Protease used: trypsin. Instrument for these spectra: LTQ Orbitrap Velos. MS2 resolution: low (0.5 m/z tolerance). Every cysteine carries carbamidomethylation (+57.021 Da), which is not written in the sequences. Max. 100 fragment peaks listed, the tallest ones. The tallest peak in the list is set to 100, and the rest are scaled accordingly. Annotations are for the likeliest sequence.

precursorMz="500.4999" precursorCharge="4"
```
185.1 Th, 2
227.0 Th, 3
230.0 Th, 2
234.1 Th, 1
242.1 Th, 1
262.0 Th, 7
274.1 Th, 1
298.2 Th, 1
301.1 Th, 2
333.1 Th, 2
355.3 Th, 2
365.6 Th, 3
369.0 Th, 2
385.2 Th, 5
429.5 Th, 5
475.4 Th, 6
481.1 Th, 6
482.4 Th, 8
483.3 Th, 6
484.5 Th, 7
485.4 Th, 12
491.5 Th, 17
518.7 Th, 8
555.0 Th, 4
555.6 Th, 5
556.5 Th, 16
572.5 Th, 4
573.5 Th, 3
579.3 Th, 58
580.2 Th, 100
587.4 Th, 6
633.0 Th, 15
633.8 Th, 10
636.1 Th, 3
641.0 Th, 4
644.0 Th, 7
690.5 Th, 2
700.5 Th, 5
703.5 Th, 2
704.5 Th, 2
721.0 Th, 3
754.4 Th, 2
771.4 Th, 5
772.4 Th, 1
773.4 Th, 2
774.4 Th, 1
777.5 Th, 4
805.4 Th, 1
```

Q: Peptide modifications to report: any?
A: Yes, the peptide has a heavy SILAC label on R16.

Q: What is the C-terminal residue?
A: Arginine, written R.

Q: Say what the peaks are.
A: y9^2 (572.5), y10^2 +H (641.0), y11^2 +C (721.0), y12^2 +L (777.5), y12^3 (518.7), y13^3 +I (556.5), y14^3 +A (580.2), b2 +TC (262.0), b8^2 (485.4)

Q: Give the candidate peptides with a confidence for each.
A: {"TCAILCHIYHHALHSR(+10)": "99%"}